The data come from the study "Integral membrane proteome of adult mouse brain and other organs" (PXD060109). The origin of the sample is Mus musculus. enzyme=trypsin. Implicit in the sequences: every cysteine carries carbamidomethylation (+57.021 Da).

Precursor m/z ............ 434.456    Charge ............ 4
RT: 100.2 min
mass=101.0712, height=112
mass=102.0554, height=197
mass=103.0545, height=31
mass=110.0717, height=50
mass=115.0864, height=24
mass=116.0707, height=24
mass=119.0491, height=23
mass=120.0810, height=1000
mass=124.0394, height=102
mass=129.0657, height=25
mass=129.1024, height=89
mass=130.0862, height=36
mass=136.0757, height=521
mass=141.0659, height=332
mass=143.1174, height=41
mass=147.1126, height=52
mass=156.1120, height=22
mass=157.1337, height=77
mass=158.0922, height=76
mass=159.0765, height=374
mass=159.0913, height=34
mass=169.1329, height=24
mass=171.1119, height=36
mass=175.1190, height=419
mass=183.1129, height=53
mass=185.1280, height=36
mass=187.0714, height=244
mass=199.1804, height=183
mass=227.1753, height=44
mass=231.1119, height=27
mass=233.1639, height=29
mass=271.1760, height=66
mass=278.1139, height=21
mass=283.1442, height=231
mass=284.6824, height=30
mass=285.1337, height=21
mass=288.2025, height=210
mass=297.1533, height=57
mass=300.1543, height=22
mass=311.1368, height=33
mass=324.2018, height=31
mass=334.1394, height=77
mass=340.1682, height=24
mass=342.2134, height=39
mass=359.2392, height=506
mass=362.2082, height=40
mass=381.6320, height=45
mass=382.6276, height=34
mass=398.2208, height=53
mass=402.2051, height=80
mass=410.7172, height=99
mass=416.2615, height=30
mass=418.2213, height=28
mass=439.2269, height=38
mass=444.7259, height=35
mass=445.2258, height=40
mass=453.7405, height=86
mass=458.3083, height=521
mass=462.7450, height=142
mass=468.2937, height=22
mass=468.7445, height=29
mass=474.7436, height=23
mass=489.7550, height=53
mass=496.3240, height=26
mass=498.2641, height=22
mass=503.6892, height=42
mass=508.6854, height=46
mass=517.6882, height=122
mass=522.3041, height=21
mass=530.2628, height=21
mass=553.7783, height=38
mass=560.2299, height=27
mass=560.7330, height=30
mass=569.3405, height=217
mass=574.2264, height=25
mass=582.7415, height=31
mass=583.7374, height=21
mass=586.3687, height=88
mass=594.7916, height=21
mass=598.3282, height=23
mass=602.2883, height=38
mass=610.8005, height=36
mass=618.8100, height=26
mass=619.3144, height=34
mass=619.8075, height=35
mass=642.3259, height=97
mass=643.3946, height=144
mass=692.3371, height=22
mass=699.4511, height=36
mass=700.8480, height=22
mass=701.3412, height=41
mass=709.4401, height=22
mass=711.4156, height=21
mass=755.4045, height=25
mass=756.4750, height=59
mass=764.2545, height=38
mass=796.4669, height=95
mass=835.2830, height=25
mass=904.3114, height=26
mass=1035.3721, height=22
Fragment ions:
ion	m/z
immonium Q	101.07
immonium E	102.06
immonium F	120.08
immonium Y	136.08
int(VA-CO)	143.12
int(AI-CO)	157.13
y1-NH3	158.09
a2	159.08
int(VA)	171.11
y1	175.12
int(AI)	185.13
b2	187.07
y2-NH3	271.18
int(YN)	278.11
int(FY-CO)	283.14
y2	288.20
int(FY)	311.14
b3	334.14
y3-NH3	342.21
y3	359.24
y4	458.31
y10-H2O++	553.78
y5-NH3	569.34
y5	586.37
y11-H2O++	610.80
y11++	619.81
y12-H2O++	692.34
y6	699.45
y12++	701.34
y7-NH3	796.47
b7	835.28
b8-H2O	904.31
Interpretation: GEFYNEASNLQVAIR, carrying an aluminium ion in place of three protons (+23.958 Da) at an undetermined site
Estimated confidence: highly likely, 90%
Taxon: Mus musculus